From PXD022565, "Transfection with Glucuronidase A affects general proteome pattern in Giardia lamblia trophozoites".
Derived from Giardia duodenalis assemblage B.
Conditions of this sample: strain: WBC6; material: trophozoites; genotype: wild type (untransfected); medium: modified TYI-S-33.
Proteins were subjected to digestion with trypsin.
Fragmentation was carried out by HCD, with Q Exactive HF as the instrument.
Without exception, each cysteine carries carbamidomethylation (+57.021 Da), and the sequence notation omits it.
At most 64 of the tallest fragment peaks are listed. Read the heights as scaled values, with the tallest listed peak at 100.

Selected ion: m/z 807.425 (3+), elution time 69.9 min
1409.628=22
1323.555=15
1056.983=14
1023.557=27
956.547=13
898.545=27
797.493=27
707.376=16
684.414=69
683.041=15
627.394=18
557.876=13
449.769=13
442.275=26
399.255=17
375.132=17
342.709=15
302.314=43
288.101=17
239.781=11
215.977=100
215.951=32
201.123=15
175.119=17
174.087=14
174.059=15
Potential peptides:
- [Acetyl]-MNSPVSDKVFFDITIGGKPLGR (90%)
Chemical formula: C109H174N28O32S; Calculated monoisotopic mass: 2419.2570 Da; Intensity explained: 52%; Order not shown by the fragments: P4-D12, G17-K18, P19-G21
Peaks accounted for: b1 (174.059), y1 (175.119), b2 (288.101), y7++ (342.709), b3 (375.132), y8++ (399.255), y4 (442.275), y9++ (449.769), y6 (627.394), y7 (684.414), y8 (797.493), y9 (898.545), y19++ (1023.557), b12 (1409.628)